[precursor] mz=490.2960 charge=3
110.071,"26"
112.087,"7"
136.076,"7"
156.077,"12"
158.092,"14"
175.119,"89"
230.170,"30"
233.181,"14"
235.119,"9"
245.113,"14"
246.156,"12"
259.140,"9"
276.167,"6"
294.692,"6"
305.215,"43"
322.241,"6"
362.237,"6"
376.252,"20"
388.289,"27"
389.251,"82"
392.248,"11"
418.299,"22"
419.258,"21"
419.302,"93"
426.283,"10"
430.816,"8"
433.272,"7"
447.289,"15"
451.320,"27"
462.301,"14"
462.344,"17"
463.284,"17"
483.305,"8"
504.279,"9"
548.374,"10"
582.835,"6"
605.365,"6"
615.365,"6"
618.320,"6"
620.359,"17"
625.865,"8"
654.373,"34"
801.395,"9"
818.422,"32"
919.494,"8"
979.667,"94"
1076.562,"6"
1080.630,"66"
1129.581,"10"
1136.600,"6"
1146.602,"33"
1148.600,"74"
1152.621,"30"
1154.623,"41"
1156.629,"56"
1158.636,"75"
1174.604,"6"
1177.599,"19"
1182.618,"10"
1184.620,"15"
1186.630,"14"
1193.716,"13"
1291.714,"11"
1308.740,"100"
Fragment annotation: y1 175.119; y2 276.167; y3 389.251; y4 504.279; y5 618.320; b1 419.258; b2^2 426.283; b3^2 483.305; b4 1080.630; b5 1193.716; y1-17 158.092; y2-17 259.140; R-17 immonium 112.087; whole tag 305.215
Rank 1: [+304.2071]-NK[+304.2071]NDLTR, probability 0.99
Mods: a TMTpro tag on the N-terminus and a TMTpro tag on K2
Chemical formula: C50[13C]14H111N15[15N]4O19
Monoisotopic mass: 1467.8655 Da
Backbone bonds with an ion: 6 of 6
Taxon: Mus musculus
Precursor neutral mass: 1467.866 Da
Order not shown by the fragments: none

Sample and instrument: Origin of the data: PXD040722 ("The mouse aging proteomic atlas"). Organism: Mus musculus. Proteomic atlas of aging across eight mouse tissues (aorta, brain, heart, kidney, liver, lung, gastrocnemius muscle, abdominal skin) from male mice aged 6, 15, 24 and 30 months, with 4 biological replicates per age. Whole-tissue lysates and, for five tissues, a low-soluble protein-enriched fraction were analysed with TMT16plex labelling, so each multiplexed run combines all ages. The sample: strain: C57BL/6J; genotype: wild type; mixed in run: ages 6, 15, 24 and 30 months. Protease for the digest: trypsin. Acquisition was done on Orbitrap Fusion Lumos.